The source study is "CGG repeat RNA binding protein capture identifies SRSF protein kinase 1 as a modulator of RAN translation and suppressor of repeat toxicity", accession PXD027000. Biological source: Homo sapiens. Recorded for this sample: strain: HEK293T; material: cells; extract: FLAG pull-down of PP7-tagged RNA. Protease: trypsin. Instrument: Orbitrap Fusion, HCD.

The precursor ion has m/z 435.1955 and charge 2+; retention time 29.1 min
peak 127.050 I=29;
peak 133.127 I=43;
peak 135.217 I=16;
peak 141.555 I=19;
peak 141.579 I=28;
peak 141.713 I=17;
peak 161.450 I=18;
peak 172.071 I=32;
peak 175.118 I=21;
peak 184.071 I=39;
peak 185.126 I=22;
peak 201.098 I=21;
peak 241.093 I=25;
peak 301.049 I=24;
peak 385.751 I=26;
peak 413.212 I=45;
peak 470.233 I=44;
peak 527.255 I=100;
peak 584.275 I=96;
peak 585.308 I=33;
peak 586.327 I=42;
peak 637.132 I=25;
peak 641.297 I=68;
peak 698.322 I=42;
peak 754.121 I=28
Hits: {"GGGGGGGGGGGGR(+10.01)": "99%"}
Modified residues: a heavy SILAC label on R13
Elemental formula: C24[13C]6H50N12[15N]4O14
Mass error: -1.2 ppm
Backbone bonds with an ion: 7 of 12
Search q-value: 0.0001
Order taken from the database: none
Labelled peaks: 172.07 b3 | 185.13 y1 | 413.21 y5 | 470.23 y6 | 527.26 y7 | 584.28 y8 | 641.30 y9 | 698.32 y10